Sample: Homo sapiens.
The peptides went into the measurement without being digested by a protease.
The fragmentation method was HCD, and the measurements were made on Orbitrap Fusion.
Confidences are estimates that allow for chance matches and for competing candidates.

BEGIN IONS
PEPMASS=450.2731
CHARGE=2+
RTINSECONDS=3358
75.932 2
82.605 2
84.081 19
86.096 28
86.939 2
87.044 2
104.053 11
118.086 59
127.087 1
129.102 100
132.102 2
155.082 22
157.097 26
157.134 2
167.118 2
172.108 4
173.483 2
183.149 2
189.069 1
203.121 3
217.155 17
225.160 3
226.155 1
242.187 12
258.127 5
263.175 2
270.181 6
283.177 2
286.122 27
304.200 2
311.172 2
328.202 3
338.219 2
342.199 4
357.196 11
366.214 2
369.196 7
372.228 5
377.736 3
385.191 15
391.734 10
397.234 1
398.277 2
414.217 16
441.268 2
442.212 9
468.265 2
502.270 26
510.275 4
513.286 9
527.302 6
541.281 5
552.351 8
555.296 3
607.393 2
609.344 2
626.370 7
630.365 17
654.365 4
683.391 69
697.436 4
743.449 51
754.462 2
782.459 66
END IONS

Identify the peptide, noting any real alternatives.
GVLKPGMVV [0.99]

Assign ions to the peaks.
m/z 129.102: a2
m/z 683.391: b7
m/z 782.459: b8
m/z 118.086: y1
m/z 743.449: y7
m/z 86.096: Imm-L/I
m/z 286.122: PGM internal
m/z 157.097: b2
m/z 502.270: y5
m/z 155.082: PG internal
m/z 84.081: Imm-K-NH3
m/z 630.365: y6
m/z 217.155: y2
m/z 414.217: KPGM internal
m/z 385.191: PGMV internal
m/z 242.187: a3
m/z 104.053: Imm-M
m/z 391.734: b8^2
m/z 552.351: b6
m/z 270.181: b3
m/z 372.228: y7^2
m/z 342.199: b7^2
m/z 441.268: parent-H2O^2
m/z 283.177: KPG internal
m/z 398.277: b4
m/z 754.462: a8
m/z 189.069: GM internal
m/z 226.155: KP internal
m/z 127.087: PG-CO internal

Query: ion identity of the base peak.
The ion a2 gives the peak at m/z 129.102; it corresponds to the first 2 residues (GV), charge 1+, minus CO.

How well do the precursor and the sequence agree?
That is an error of +0.7 ppm, since the calculated m/z is 450.2728.